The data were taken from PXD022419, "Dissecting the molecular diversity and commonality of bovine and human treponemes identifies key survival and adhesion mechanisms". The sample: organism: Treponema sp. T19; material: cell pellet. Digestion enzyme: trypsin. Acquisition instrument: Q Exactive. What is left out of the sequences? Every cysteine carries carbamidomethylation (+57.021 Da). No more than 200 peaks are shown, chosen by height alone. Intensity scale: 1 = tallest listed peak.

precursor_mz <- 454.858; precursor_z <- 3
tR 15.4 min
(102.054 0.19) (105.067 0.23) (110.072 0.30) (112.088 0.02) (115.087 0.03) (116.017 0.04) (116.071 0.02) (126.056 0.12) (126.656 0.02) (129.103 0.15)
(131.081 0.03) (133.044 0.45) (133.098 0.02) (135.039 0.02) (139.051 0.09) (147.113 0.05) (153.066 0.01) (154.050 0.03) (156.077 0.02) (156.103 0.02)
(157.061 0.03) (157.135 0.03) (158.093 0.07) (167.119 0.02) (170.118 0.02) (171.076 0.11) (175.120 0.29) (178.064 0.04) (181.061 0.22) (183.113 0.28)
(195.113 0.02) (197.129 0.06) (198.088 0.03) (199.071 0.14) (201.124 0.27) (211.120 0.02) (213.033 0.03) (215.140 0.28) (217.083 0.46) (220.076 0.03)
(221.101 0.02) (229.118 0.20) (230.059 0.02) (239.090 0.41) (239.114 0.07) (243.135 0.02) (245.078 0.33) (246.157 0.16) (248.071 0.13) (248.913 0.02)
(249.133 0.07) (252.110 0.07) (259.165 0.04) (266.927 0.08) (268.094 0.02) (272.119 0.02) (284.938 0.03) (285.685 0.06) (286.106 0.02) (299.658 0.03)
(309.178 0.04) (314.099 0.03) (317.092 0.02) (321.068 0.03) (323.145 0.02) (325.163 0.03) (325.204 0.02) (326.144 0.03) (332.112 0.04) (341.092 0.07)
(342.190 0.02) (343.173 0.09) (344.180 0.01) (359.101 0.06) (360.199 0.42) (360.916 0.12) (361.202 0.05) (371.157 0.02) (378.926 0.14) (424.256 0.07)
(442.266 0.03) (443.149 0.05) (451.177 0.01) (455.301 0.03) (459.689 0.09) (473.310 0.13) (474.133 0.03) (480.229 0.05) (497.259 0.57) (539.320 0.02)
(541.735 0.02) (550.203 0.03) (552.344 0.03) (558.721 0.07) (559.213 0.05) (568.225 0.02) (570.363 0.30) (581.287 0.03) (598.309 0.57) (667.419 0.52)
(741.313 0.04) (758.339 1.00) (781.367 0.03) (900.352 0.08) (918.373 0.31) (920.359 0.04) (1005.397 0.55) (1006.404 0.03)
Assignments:
175.120 y_1
246.157 y_2
360.199 y_3
497.259 y_4
249.133 y_4²⁺
598.309 y_5
299.658 y_5²⁺
758.339 y_6
918.373 y_7
459.689 y_7²⁺
1005.397 y_8
229.118 b_2
559.213 b_9²⁺
158.093 y_1-NH3
342.190 y_3-H2O
343.173 y_3-NH3
480.229 y_4-NH3
581.287 y_5-NH3
741.313 y_6-NH3
371.157 y_6-NH3²⁺
900.352 y_7-H2O
451.177 y_7-NH3²⁺
558.721 y_9-H2O²⁺
550.203 b_9-H2O²⁺
201.124 a_2
199.071 internal ES-H2O
211.120 internal TH-CO
217.083 internal ES
220.076 internal SC-CO
230.059 internal SC-H2O
239.114 internal TH
245.078 internal DE
248.071 internal SC
252.110 internal HN
314.099 internal DES-H2O
321.068 internal CC
323.145 internal HNA
332.112 internal DES
102.054 imm. E
110.072 imm. H
112.088 imm. R-NH3
133.044 imm. C(cam)
361.202 y_3 13C
1006.404 y_8 13C
First choice: LDESCCTHNAR
Confidence: confident, 99%
Alternatives: none close
PTMs: only the fixed ones
Theoretical neutral mass: 1361.5452 Da
Bonds covered: 9 of 10
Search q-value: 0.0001
Protein match: Acetyltransferase (GNAT) domain protein (TPHV1_420005, A0A0B7GVK6)
Measured neutral mass: 1361.552 Da